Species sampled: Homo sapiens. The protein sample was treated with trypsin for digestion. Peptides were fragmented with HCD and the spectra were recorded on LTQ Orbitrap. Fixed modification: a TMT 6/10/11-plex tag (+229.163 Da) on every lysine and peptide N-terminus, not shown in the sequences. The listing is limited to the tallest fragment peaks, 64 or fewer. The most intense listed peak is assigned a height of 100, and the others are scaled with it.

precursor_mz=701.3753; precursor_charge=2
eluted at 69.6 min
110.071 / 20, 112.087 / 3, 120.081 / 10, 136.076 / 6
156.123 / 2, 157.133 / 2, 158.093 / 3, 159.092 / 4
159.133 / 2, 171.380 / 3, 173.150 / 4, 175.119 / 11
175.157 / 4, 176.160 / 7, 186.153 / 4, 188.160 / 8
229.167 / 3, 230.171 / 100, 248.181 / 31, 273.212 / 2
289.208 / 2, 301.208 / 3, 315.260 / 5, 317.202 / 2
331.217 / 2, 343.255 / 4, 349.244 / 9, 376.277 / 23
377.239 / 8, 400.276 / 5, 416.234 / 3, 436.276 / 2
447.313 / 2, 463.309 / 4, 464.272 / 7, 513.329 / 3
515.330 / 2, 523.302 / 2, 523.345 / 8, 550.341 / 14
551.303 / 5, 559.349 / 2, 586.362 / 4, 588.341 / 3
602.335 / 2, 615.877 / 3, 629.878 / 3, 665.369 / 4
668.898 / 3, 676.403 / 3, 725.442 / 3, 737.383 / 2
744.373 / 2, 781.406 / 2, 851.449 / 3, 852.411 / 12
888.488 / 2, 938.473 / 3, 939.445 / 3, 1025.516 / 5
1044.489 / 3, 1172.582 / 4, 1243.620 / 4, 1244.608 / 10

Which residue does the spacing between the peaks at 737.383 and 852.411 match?
The gap equals 115.028 and corresponds to aspartate (D), which has a residue mass of 115.027.

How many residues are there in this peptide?
Peptide length = 8 residues.

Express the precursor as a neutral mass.
1400.736 Da, found by subtracting 1.00728 from the m/z and multiplying the difference by 2.

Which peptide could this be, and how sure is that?
FSSWDSSK [99%]

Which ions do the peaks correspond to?
120.081 Imm-F
159.092 Imm-W
230.171 tag ion
349.244 a1
376.277 y1
377.239 b1
436.276 a2
463.309 y2
464.272 b2
550.341 y3
551.303 b3
665.369 y4
737.383 b4
851.449 y5
852.411 b5
938.473 y6
939.445 b6
1025.516 y7